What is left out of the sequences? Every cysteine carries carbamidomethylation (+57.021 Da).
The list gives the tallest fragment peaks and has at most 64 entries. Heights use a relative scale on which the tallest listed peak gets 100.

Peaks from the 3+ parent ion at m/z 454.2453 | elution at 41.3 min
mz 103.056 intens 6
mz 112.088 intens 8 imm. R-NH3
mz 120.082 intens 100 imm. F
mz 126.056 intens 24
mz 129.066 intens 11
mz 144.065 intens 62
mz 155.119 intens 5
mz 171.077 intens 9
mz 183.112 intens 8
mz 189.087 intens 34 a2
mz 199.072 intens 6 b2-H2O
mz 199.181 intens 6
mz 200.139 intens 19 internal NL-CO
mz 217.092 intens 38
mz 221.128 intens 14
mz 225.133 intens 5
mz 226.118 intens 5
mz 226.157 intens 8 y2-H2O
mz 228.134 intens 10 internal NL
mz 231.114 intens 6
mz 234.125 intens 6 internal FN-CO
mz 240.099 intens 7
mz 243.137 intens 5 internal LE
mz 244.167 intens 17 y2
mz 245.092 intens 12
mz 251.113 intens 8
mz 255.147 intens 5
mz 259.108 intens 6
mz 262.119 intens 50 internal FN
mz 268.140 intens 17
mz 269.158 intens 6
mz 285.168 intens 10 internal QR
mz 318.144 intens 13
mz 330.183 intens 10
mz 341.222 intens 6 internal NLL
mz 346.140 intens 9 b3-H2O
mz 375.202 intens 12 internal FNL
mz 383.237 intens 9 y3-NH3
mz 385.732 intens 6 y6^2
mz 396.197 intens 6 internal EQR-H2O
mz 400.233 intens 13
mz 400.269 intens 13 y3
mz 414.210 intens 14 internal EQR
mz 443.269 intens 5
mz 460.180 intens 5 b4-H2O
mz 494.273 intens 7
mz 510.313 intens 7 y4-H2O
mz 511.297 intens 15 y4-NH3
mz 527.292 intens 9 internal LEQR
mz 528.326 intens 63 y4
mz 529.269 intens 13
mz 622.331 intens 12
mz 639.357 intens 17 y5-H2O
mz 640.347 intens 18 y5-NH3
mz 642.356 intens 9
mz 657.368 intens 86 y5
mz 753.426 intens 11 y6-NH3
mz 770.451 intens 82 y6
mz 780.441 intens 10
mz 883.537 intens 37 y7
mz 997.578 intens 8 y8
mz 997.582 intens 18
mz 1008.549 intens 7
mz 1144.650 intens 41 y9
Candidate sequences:
- DTFNLLEQRPK: 99%
Modified residues: none; Elemental formula: C60H97N17O19; Theoretical neutral mass: 1359.7147 Da; Mass error: -0.4 ppm; Matched intensity: 66%; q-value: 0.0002; Measured neutral mass: 1359.714 Da

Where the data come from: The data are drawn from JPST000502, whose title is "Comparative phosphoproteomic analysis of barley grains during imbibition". The sample: organism: Hordeum vulgare; strain: Golden Promise; material: embryo; extract: phosphopeptide enrichment (HAMMOC, titania). Proteolytic enzyme: trypsin. Data acquired on TripleTOF 5600.